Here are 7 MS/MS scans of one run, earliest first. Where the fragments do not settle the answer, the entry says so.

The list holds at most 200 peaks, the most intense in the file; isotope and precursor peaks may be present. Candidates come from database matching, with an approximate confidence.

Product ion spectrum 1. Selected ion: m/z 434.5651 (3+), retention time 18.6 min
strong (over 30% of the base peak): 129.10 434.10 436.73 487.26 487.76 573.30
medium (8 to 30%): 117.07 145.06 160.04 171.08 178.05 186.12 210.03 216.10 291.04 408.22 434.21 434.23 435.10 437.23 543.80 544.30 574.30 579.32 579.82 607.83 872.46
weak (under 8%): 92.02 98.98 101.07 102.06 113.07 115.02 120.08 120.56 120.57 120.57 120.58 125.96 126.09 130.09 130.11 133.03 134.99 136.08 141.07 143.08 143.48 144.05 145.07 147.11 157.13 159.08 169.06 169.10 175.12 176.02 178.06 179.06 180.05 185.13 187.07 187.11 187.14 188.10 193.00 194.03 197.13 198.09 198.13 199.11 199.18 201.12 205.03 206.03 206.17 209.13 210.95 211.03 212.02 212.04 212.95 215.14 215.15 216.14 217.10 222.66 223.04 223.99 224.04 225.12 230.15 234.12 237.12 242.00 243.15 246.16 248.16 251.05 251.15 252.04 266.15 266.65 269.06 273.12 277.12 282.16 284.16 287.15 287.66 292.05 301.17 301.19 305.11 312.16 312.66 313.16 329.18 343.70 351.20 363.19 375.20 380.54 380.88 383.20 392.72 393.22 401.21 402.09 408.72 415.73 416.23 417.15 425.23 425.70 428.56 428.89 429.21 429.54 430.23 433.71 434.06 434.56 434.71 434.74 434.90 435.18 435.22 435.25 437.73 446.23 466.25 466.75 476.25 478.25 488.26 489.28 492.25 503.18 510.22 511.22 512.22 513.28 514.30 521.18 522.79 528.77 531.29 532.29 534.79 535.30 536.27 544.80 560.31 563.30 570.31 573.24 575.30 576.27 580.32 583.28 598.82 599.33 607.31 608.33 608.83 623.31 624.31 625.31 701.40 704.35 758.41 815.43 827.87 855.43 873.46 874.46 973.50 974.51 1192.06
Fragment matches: -
Top hit: unidentified

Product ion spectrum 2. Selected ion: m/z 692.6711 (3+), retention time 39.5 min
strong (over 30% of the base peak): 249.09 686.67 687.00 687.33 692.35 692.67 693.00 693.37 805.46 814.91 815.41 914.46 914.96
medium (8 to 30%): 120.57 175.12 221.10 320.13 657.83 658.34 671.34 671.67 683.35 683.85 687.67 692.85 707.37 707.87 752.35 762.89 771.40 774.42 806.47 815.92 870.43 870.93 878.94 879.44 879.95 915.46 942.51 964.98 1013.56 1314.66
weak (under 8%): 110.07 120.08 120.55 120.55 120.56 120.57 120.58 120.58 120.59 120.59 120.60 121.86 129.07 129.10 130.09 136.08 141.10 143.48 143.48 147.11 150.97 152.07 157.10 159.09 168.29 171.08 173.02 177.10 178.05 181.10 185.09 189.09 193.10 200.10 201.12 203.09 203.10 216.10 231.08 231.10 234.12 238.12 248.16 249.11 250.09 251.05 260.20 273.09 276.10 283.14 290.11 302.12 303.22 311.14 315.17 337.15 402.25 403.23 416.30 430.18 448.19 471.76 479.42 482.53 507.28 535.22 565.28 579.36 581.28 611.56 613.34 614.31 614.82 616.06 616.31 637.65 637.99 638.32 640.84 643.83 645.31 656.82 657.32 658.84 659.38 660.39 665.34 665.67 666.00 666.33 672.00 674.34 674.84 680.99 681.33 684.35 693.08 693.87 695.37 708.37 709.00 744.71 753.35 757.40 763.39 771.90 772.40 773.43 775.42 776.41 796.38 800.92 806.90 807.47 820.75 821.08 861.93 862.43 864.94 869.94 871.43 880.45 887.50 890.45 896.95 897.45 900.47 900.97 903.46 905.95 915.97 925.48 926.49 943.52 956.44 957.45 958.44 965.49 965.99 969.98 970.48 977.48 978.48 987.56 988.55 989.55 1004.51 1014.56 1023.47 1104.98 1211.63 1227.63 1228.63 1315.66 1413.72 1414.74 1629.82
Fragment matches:
110.07,Imm-H
136.08,Imm-Y
159.09,Imm-W
175.12,y1
185.09,b2-CH4SO
200.10,int(AQ)
216.10,int(QS)
221.10,a2
231.08,b2-H2O
249.09,b2
250.09,b2 isotope
302.12,b3-H2O
303.22,y2
315.17,int(SQV)
320.13,b3
403.23,y6++
416.30,y3
430.18,b4-H2O
448.19,b4
471.76,y7++
507.28,y8++
535.22,b5
579.36,y4
657.83,y10++
658.34,y10++ isotope
658.84,y10++ 2nd isotope
671.34,p-CH4SO+++
671.67,p-CH4SO+++ isotope
672.00,p-CH4SO+++ 2nd isotope
686.67,p-H2O+++
687.00,p-H2O+++ isotope
687.33,p-H2O+++ 2nd isotope
687.67,p-H2O+++ 3rd isotope
692.67,p+++
693.00,p+++ isotope
707.37,y11++
707.87,y11++ isotope
708.37,y11++ 2nd isotope
762.89,y12-NH3++
763.39,y12-NH3++ isotope
771.40,y12++
771.90,y12++ isotope
772.40,y12++ 2nd isotope
805.46,y6
806.47,y6 isotope
807.47,y6 2nd isotope
814.91,y13++
815.41,y13++ isotope
815.92,y13++ 2nd isotope
869.94,y14-H2O++
870.43,y14-NH3++
870.93,y14-NH3++ isotope
871.43,y14-NH3++ 2nd isotope
878.94,y14++
879.44,y14++ isotope
879.95,y14++ 2nd isotope
880.45,y14++ 3rd isotope
905.95,y15-NH3++
914.46,y15++
914.96,y15++ isotope
915.46,y15++ 2nd isotope
915.97,y15++ 3rd isotope
942.51,y7
943.52,y7 isotope
964.98,y16++
965.49,y16++ isotope
965.99,y16++ 2nd isotope
1013.56,y8
1014.56,y8 isotope
1314.66,y10
1315.66,y10 isotope
1413.72,y11
Top hit: M[+15.9949]TAQSQVS[+27.9949]WAHPEYIKR 75%; else none of these 25%

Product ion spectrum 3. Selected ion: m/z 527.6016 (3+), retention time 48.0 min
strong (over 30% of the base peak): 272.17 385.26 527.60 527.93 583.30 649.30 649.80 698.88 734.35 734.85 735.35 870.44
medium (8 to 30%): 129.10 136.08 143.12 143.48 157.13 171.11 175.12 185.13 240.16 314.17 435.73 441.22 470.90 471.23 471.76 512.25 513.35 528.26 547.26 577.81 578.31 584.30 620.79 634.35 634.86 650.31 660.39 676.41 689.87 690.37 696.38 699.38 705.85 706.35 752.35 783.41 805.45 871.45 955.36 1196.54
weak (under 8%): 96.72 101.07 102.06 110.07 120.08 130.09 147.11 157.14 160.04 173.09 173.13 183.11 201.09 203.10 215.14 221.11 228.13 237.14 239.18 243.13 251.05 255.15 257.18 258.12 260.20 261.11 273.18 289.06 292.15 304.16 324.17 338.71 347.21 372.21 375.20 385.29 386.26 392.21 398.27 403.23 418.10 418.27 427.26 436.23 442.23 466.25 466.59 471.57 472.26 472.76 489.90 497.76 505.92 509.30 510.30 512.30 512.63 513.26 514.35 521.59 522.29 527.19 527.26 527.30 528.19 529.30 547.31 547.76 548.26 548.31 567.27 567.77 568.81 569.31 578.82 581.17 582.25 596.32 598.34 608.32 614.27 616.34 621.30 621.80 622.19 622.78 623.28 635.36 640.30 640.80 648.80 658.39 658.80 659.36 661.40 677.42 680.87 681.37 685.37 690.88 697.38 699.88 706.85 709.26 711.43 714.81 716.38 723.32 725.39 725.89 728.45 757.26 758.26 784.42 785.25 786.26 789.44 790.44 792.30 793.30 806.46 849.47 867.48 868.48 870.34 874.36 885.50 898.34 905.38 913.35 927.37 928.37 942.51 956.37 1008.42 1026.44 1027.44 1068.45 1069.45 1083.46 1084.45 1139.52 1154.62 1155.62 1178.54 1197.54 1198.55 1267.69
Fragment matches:
102.06,Imm-E
110.07,Imm-H
120.08,Imm-F
136.08,Imm-Y
143.12,a2
171.11,b2
175.12,y1
228.13,int(GIG)
255.15,y2-NH3
257.18,y4++
272.17,y2
273.18,y2 isotope
289.06,int(C[+47.9847]H)
338.71,y5++
375.20,int(GIGF)
385.26,y3
386.26,y3 isotope
403.23,y6++
418.10,int(C[+47.9847]HE)
470.90,y11+++
471.23,y11+++ isotope
471.57,y11+++ 2nd isotope
471.76,y7++
472.26,y7++ isotope
472.76,y7++ 2nd isotope
489.90,y12+++
513.35,y4
514.35,y4 isotope
521.59,p-H2O+++
527.60,p+++
527.93,p+++ isotope
547.26,y8++
547.76,y8++ isotope
548.26,y8++ 2nd isotope
581.17,int(C[+47.9847]HEY)
620.79,y9++
621.30,y9++ isotope
621.80,y9++ 2nd isotope
640.30,y10-H2O++
640.80,y10-H2O++ isotope
649.30,y10++
649.80,y10++ isotope
650.31,y10++ 2nd isotope
676.41,y5
677.42,y5 isotope
705.85,y11++
706.35,y11++ isotope
706.85,y11++ 2nd isotope
805.45,y6
806.46,y6 isotope
905.38,b8
942.51,y7
1068.45,b9
1069.45,b9 isotope
1178.54,b10-H2O
1196.54,b10
1197.54,b10 isotope
1198.55,b10 2nd isotope
Top hit: IGIGFC[+47.9847]HEYKLPR 90%

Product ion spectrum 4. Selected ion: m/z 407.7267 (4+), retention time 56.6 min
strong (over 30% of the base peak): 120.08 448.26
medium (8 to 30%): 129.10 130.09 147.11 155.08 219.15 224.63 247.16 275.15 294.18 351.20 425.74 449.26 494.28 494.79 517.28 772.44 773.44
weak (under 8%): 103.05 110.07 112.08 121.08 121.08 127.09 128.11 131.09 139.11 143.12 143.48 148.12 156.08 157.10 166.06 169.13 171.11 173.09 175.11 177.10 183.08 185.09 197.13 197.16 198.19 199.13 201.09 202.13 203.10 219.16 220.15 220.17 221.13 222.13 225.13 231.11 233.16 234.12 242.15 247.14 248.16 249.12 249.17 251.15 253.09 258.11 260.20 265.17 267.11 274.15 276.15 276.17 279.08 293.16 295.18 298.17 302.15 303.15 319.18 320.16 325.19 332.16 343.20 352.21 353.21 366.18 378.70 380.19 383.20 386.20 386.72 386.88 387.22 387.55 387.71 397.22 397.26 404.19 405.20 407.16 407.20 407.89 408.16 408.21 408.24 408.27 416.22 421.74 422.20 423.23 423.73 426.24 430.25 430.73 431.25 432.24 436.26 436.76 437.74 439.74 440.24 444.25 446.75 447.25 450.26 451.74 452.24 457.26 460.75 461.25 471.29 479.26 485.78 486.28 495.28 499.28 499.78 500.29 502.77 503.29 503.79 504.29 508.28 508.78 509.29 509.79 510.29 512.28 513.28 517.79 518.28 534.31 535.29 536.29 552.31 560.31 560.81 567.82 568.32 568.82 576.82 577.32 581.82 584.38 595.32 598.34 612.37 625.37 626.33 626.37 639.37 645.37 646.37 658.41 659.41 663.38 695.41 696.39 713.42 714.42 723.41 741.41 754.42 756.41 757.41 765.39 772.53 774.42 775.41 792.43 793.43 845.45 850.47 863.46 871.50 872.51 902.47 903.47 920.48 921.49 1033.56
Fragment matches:
110.07,Imm-H
120.08,Imm-F
121.08,Imm-F isotope
127.09,int(PG-CO)
128.11,a1
129.10,y1-H2O
130.09,y1-NH3
131.09,y1-NH3 isotope
143.12,int(GL-CO)
147.11,y1
148.12,y1 isotope
155.08,int(PG)
156.08,int(PG) isotope
171.11,int(GL)
173.09,int(EA-CO)
183.08,int(EA-H2O)
201.09,int(EA)
224.63,y4++
225.13,y4++ isotope
242.15,int(AGL)
258.11,int(EAG)
265.17,a2
267.11,int(HE)
275.15,b2-H2O
276.15,b2-H2O isotope
276.17,y2-H2O
293.16,b2
294.18,y2
295.18,y2 isotope
298.17,y5++
302.15,int(FPG)
303.15,int(FPG) isotope
351.20,y3
352.21,y3 isotope
353.21,y3 2nd isotope
380.19,int(HEL)
386.20,int(KEAG)
387.71,b6-H2O++
404.19,b3-H2O
405.20,b3-H2O isotope
422.20,b3
423.23,b7-H2O++
423.73,b7-H2O++ isotope
430.25,y4-H2O
431.25,y4-H2O isotope
432.24,b7++
448.26,y4
449.26,y4 isotope
450.26,y4 2nd isotope
451.74,b8-H2O++
452.24,b8-H2O++ isotope
460.75,b8++
461.25,b8++ isotope
508.28,b9-H2O++
508.78,b9-H2O++ isotope
509.29,b9-H2O++ 2nd isotope
517.28,b9++
535.29,b4
536.29,b4 isotope
581.82,b10-H2O++
595.32,y5
645.37,b5-H2O
646.37,b5-H2O isotope
663.38,b5
774.42,b6-H2O
775.41,b6-H2O isotope
792.43,b6
793.43,b6 isotope
845.45,b7-H2O
863.46,b7
902.47,b8-H2O
903.47,b8-H2O isotope
920.48,b8
921.49,b8 isotope
1033.56,b9
Top hit: [+42.0106]-LHELKEAGLFPGFK 90%

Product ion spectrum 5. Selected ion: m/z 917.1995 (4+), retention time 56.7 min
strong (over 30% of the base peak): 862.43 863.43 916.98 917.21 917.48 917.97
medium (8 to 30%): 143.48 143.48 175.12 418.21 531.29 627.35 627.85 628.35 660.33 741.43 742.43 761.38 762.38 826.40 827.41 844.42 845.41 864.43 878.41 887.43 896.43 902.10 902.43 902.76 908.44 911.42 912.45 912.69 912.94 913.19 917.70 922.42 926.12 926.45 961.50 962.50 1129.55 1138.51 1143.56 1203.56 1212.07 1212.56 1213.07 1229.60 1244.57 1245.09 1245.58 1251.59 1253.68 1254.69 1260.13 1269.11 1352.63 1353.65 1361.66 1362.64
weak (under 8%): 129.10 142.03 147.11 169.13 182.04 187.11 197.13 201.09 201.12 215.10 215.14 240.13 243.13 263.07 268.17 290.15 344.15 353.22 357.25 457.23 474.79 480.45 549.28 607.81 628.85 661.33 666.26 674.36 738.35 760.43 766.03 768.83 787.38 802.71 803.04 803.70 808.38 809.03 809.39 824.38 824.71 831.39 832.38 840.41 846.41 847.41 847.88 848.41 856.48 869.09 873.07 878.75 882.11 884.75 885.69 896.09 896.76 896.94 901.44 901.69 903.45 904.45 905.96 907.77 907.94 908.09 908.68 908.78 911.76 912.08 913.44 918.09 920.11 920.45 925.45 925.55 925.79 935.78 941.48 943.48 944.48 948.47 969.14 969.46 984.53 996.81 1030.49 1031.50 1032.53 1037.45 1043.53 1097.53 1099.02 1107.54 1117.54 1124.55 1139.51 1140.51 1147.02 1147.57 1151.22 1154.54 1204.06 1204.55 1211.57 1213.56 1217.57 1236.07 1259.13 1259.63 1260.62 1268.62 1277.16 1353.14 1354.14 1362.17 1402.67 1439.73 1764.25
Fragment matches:
175.12,y1
187.11,a2
197.13,int(TL-H2O)
201.09,int(AE)
201.12,int(VT)
215.10,b2
215.14,int(TL)
243.13,int(EL)
290.15,y2
344.15,b3
418.21,y3
457.23,b4
531.29,y4
607.81,b11-H2O++
660.33,y5
661.33,y5 isotope
761.38,y6
762.38,y6 isotope
802.71,b21+++
803.04,b21+++ isotope
840.41,b22+++
844.42,y7-H2O
845.41,y7-NH3
846.41,y7-NH3 isotope
847.41,y7-NH3 2nd isotope
856.48,b8
862.43,y7
863.43,y30++++
878.41,b23+++
878.75,b23+++ isotope
887.43,b16-NH3++
902.10,b24+++
902.43,b24+++ isotope
902.76,b24+++ 2nd isotope
912.45,p-H2O++++
912.69,p-NH3++++
912.94,p-NH3++++ isotope
913.19,p-NH3++++ 2nd isotope
913.44,p-NH3++++ 3rd isotope
943.48,y8-H2O
944.48,y8-NH3
961.50,y8
962.50,y8 isotope
984.53,b9
1031.50,b18++
1032.53,y9
1107.54,y19-NH3++
1129.55,y10-NH3
1203.56,b21++
1204.06,b21++ isotope
1251.59,b22-NH3++
1352.63,b24++
1353.14,b24++ isotope
1353.65,b24++ 2nd isotope
1354.14,b24++ 3rd isotope
Top hit: VDELKGTLQTM[+15.9949]MAENIRDNTELNAVTTELQDR at M+1 55%; else VDELKGTLQTM[+15.9949]MAENIRDNTELN[+0.9840]AVTTELQDR 20%; else VDELKGTLQTMM[+15.9949]AENIRDNTELN[+0.9840]AVTTELQDR 15%

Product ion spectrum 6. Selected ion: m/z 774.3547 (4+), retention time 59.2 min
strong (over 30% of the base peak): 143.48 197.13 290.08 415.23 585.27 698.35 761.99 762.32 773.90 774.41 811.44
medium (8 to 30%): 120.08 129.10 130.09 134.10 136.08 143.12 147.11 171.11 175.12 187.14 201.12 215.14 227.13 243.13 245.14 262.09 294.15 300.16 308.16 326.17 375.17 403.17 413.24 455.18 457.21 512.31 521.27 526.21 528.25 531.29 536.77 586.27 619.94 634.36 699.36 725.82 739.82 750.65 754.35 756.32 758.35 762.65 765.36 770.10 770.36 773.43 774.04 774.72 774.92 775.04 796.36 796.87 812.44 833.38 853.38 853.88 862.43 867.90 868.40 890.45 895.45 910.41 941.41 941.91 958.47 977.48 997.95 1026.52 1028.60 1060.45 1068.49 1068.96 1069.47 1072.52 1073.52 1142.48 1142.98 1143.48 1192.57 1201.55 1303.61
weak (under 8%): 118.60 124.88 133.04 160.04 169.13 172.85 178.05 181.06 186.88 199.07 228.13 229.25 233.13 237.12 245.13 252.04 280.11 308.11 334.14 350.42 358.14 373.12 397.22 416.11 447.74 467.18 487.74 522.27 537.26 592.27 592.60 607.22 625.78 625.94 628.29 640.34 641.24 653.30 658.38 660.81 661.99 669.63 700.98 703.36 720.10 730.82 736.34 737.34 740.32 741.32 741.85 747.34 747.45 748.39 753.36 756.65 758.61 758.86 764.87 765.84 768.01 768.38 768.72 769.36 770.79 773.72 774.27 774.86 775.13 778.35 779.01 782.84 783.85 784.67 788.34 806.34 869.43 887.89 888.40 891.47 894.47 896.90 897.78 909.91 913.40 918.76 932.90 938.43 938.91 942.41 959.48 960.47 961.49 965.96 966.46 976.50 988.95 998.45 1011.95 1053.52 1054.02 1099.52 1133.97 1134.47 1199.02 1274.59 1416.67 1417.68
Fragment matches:
129.10,y1-H2O
130.09,y1-NH3
133.04,a1
136.08,Imm-Y
147.11,y1
262.09,a2
290.08,b2
294.15,y2
300.16,int(EIG)
375.17,a3
403.17,b3
457.21,y3
487.74,y8++
521.27,y5-CH4SO
522.27,y5-CH4SO isotope
528.25,y4
585.27,y5
586.27,y5 isotope
634.36,y6-CH4SO
698.35,y6
699.36,y6 isotope
758.35,p-CH4SO++++
758.61,p-CH4SO++++ isotope
758.86,p-CH4SO++++ 2nd isotope
770.10,p-NH3++++
811.44,y7
812.44,y7 isotope
1133.97,b20-NH3++
1134.47,b20-NH3++ isotope
1142.48,b20++
1142.98,b20++ isotope
1143.48,b20++ 2nd isotope
1199.02,b21++
Top hit: C[+57.0215]EIGMLTDGDRDVLNSTENM[+31.9898]LLGAYM[+15.9949]K 40%; else none of these 60%

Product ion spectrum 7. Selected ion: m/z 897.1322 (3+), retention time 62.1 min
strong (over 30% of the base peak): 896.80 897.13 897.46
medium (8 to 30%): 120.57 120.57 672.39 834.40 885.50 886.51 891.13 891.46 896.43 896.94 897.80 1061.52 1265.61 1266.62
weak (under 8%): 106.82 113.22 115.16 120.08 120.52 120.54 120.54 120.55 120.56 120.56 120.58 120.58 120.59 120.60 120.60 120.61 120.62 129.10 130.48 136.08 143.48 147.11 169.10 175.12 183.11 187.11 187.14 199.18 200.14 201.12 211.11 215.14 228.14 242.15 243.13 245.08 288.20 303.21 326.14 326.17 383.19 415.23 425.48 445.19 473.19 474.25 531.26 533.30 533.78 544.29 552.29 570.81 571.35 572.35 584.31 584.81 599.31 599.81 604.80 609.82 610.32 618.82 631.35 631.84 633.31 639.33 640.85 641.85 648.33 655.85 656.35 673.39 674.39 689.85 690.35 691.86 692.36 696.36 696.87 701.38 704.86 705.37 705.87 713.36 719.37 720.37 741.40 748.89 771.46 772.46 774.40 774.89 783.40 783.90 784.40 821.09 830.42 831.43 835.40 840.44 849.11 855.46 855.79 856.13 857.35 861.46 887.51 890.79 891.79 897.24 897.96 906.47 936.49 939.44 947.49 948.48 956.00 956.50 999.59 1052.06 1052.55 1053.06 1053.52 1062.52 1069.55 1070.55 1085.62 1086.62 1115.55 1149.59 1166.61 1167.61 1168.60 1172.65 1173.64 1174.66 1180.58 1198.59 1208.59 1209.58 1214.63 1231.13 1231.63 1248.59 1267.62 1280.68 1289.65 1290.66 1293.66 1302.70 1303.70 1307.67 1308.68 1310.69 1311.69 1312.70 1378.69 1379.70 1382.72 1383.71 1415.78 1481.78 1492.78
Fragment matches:
120.08,Imm-F
175.12,y1
201.12,a2
211.11,b2-H2O
303.21,y2
326.14,b3-H2O
415.23,y3-NH3
473.19,b4
474.25,y8++
531.26,y9++
533.30,y4
604.80,y10++
633.31,y11++
648.33,y5
656.35,b11++
689.85,y12++
690.35,y12++ isotope
719.37,y6
720.37,y6 isotope
741.40,b13++
821.09,y21+++
834.40,y7
835.40,y7 isotope
891.13,p-H2O+++
891.46,p-H2O+++ isotope
897.13,p+++
897.46,p+++ isotope
897.80,p+++ 2nd isotope
939.44,b8-H2O
947.49,y8
1052.55,y18++
1053.52,b9-NH3
1061.52,y9
1062.52,y9 isotope
1070.55,b9
1180.58,b10-H2O
1198.59,b10
1208.59,y10
1209.58,y10 isotope
1231.13,y21++
1231.63,y21++ isotope
1248.59,y11-NH3
1265.61,y11
1266.62,y11 isotope
1267.62,y11 2nd isotope
1293.66,b11-H2O
1378.69,y12
1379.70,y12 isotope
1481.78,b13
Top hit: EVDEIN[+0.9840]KQLQLLGFNIDADTEKR 45%; else EVDEINKQLQ[+0.9840]LLGFNIDADTEKR 20%; else EVDEINKQ[+0.9840]LQLLGFNIDADTEKR 20%; else EVDEINKQLQLLGFNIDADTEKR at M+1 10%

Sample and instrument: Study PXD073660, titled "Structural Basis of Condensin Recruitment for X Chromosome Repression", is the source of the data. Sample from Caenorhabditis elegans. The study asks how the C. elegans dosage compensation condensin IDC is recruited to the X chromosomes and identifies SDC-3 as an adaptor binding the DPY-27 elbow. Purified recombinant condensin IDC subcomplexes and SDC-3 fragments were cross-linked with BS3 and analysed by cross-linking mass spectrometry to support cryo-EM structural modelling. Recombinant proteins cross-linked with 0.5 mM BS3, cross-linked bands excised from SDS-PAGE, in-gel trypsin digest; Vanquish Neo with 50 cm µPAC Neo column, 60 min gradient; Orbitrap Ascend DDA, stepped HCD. Sample details: treatment: BS3 cross-linking; dose: 0.5 mM BS3; extract: in-gel trypsin digest of cross-linked bands. Protein digestion was performed with trypsin. MS used: Orbitrap Ascend.